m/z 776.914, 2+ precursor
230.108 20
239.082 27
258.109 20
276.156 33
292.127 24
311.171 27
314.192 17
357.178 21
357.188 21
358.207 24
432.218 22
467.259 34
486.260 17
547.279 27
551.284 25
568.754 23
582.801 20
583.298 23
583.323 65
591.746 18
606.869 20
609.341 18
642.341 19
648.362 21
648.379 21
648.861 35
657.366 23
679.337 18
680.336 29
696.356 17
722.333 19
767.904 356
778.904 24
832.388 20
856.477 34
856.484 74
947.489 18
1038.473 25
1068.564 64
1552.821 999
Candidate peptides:
  QEVKPDPVAEAIEK (near certain, 99%)
Monoisotopic mass: 1551.8144 Da; Cleavages seen: 8 of 13; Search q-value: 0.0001; Source protein: TolA, tolA protein (tolA, Q57BI2); Position in protein: 148-161; Species: Brucella abortus; Measured neutral mass: 1551.813 Da; Order not fixed by the main ion series: Q1-E2, P7-E10, E13-K14
Explained peaks: y2 (276.156); y8 (856.477); y9^2 (486.260); y10 (1068.564); y12^2 (648.362); b2 (258.109); b3 (357.178); b10^2 (547.279); b11^2 (582.801); y6-H2O (642.341); b4-H2O (467.259); b6-H2O (679.337); b6-NH3 (680.336); b9-NH3 (947.489); prec-H2O^2 (767.904); prec (1552.821); b11^2 isotope (583.298)

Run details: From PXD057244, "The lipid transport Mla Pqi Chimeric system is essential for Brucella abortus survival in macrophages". The origin of the sample is Brucella abortus. The sample: material: cell lysate; extract: Strep-tag affinity pull-down of MpcA (MagStrep XT beads). The digestion used trypsin. The instrument in this experiment was timsTOF Pro.